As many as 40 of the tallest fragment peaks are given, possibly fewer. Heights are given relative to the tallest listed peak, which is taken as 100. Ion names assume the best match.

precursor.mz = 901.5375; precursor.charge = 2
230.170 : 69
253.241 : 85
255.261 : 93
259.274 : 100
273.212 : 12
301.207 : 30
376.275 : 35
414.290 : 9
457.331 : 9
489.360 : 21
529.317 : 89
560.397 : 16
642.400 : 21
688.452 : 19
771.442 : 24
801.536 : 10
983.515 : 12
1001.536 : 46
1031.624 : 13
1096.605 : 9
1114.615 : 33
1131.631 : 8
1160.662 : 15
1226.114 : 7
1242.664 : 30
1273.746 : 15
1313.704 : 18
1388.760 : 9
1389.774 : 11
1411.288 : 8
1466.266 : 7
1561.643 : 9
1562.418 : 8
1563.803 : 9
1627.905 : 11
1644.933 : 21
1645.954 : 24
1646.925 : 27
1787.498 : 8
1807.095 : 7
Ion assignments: 376.275 is y1, 489.360 is y2, 560.397 is y3, 688.452 is y4, 801.536 is y5, 1031.624 is y7, 1160.662 is y8, 1273.746 is y9, 1388.760 is y10, 301.207 is b1, 414.290 is b2, 529.317 is b3, 642.400 is b4, 771.442 is b5, 1001.536 is b7, 1114.615 is b8, 1242.664 is b9, 1313.704 is b10, 983.515 is b7-H2O, 1096.605 is b8-H2O, 273.212 is a1, 230.170 is cleaved tag, 1389.774 is y10 isotope
Peptide matches:
- (tmt)-ALDIEETLQAIK(tmt): 99%
PTMs: a TMT 6/10/11-plex tag on the N-terminus and a TMT 6/10/11-plex tag on K12
Chemical formula: C75[13C]8H142N16[15N]2O25
Precursor error: +0.1 ppm
Matched intensity: 56%
Bond coverage: 10 of 11
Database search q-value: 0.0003
Protein match: receptor protein-tyrosine kinase (MGAL_10B044422, A0A8B6DH21)
Location: 320-331
Species: Mytilus galloprovincialis
Measured neutral mass: 1801.060 Da

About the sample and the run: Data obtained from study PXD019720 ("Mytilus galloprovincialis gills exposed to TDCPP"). Sample origin: Mytilus galloprovincialis. The sample: run type: fraction series; material: gills; mixed conditions: control, solvent control (acetone) and TDCPP 10 µg/L at 7 and 28 days; extract: high pH reversed-phase peptide fraction; fraction: fraction 4. Proteins were cut into peptides with trypsin. Spectra from LTQ Orbitrap Elite.